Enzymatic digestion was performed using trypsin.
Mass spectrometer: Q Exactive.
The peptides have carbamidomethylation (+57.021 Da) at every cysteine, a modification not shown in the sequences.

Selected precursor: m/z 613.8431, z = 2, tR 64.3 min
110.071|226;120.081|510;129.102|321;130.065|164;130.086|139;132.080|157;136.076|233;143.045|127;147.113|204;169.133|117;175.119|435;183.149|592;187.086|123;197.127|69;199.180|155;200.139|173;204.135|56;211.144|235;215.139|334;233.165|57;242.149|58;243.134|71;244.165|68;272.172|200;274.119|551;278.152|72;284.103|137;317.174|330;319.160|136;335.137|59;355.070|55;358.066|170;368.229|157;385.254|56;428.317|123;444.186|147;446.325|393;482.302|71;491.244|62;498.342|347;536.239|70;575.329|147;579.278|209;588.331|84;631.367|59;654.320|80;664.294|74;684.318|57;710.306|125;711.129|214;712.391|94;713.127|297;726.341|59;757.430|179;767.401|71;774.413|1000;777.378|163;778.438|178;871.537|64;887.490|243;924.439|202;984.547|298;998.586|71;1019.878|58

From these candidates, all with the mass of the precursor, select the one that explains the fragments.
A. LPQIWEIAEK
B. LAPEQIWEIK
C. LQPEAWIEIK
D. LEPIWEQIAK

Selected: D, LEPIWEQIAK.

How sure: near certain
Fragment assignments:
m/z 129.102: y(1)-H2O
m/z 130.086: y(1)-NH3
m/z 147.113: y(1)
m/z 200.139: y(2)-H2O
m/z 215.139: a(2)
m/z 243.134: b(2)
m/z 444.186: int(WEQ)
m/z 588.331: y(5)
m/z 654.320: int(PIWEQ)
m/z 767.401: int(PIWEQI)
m/z 774.413: y(6)
m/z 887.490: y(7)
m/z 984.547: y(8)